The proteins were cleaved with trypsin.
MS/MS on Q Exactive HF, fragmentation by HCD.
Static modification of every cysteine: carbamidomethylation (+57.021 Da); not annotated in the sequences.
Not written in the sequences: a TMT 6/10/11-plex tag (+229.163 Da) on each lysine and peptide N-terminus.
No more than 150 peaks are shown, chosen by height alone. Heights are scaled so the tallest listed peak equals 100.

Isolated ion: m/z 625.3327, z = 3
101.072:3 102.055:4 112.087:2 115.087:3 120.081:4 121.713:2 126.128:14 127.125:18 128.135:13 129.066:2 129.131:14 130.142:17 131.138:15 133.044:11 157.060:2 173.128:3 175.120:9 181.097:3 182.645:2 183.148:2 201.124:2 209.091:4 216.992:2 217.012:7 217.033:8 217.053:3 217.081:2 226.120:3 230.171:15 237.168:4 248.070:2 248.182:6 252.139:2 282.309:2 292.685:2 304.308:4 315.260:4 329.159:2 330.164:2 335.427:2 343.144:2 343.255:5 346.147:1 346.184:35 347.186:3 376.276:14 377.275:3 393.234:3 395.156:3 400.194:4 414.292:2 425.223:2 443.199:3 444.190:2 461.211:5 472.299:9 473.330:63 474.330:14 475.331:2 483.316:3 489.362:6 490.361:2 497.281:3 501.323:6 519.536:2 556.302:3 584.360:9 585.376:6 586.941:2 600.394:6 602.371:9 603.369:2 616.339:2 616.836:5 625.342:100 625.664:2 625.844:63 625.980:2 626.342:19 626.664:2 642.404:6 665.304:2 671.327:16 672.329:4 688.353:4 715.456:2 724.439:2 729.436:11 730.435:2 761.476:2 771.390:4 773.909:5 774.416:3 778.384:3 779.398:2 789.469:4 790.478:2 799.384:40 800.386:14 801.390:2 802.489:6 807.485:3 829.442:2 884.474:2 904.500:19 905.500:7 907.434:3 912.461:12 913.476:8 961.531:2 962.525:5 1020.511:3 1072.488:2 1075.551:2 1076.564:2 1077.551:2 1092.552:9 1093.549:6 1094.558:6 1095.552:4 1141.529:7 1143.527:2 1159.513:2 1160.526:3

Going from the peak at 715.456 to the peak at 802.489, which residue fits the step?
Here the gap is 87.033, a match for serine (S) with its residue mass of 87.032.

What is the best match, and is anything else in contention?
#1 YYDQICSIEPK (0.99)

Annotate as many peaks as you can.
101.072 -> imm. Q, 102.055 -> imm. E, 126.128 -> reporter ion, 127.125 -> reporter ion, 128.135 -> reporter ion, 129.131 -> reporter ion, 130.142 -> reporter ion, 131.138 -> reporter ion, 133.044 -> imm. C(cam), 230.171 -> tag ion, 237.168 -> y2++, 292.685 -> y3-H2O++, 330.164 -> int SIE, 376.276 -> y1, 393.234 -> b1, 473.330 -> y2, 474.330 -> y2 iso1, 475.331 -> y2 iso2, 556.302 -> b2, 584.360 -> y3-H2O, 602.371 -> y3, 671.327 -> b3, 672.329 -> b3 iso1, 715.456 -> y4, 771.390 -> a4, 799.384 -> b4, 800.386 -> b4 iso1, 801.390 -> b4 iso2, 802.489 -> y5, 884.474 -> a5, 912.461 -> b5, 962.525 -> y6, 1141.529 -> b7-H2O

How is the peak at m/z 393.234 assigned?
The m/z 393.234 peak is b1, meaning the first residue (Y), charge 1+.

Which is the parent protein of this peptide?
Programmed cell death 6-interacting protein (Pdcd6ip, Q9QZA2), residues 71 to 81.